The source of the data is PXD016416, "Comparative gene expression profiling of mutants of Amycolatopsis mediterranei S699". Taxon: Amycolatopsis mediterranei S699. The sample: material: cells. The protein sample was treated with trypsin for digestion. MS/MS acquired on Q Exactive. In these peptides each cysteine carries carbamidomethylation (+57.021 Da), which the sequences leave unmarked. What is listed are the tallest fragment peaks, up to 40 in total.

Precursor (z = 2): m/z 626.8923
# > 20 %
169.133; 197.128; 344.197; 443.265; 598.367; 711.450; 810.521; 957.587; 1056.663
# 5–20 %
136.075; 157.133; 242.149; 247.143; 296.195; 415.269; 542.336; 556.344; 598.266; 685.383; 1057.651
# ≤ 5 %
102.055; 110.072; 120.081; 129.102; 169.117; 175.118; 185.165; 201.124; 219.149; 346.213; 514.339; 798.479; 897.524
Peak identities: 175.118 y1, 598.367 y6, 711.450 y7, 810.521 y8, 957.587 y9, 1056.663 y10, 197.128 b2, 296.195 b3, 443.265 b4, 542.336 b5, 169.133 a2, 415.269 a4, 514.339 a5, 219.149 internal-VF-CO, 247.143 internal-VF, 344.197 internal-PVF, 346.213 internal-VFV, 120.081 immonium F
Shortlist:
1. VPVFVIPVVAGR | confident
Calculated mass: 1251.7703 Da; Precursor mass error: -0.2 ppm; Explained intensity: 84%; Backbone bonds with an ion: 6 of 11; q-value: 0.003; From protein: Oxidoreductase (RAM_32245, A0A9R0P218); Organism: Amycolatopsis mediterranei; Observed mass: 1251.770 Da